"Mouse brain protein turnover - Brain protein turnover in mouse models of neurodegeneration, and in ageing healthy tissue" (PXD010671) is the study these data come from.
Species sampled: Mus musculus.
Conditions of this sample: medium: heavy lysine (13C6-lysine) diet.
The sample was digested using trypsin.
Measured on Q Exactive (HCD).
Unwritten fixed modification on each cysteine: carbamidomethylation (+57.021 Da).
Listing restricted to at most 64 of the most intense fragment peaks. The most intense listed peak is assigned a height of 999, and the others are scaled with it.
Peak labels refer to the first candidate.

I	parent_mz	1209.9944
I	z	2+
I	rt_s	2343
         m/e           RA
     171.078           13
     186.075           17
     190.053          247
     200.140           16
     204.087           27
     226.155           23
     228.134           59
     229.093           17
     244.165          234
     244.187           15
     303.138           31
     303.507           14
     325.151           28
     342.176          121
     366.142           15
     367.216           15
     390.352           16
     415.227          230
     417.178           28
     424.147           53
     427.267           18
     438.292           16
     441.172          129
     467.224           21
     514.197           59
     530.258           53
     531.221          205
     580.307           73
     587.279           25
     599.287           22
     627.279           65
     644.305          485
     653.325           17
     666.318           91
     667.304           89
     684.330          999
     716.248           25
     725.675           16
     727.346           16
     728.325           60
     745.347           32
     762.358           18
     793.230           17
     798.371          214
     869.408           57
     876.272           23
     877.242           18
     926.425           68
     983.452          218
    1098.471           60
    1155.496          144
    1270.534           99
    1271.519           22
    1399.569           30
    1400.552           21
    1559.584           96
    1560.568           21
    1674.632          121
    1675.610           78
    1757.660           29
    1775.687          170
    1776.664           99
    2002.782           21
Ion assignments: 684.330 is y7 | 644.305 is b5 | 190.053 is b1 | 244.165 is y2 | 415.227 is y4 | 983.452 is y11 | 798.371 is y8 | 531.221 is b4 | 1775.687 is y18 | 1155.496 is y13 | 441.172 is internal-PGDGN | 342.176 is internal-LNN | 1674.632 is y17 | 1270.534 is y14 | 1559.584 is y16 | 666.318 is y7-18 | 667.304 is y7-17 | 580.307 is b5-64 | 926.425 is y10 | 627.279 is b5-17 | 728.325 is b6-17 | 1098.471 is y12 | 514.197 is b4-17 | 228.134 is internal-LN | 869.408 is y9 | 530.258 is y5 | 745.347 is b6 | 303.138 is b2 | 1399.569 is y15 | 1757.660 is y18-18 | 417.178 is b3 | 587.279 is y6 | 226.155 is y2-18 | 467.224 is b4-64 | 2002.782 is y20 | 229.093 is internal-NN | 200.140 is internal-LN-28 | 727.346 is b6-18
Putative peptide: [Acetyl]-M[Oxidation]LNNLTDCEDGDGGANPGDGNPK
Est. probability: 0.99
Monoisotopic mass: 2417.9700 Da | Bonds covered: 20 of 22 | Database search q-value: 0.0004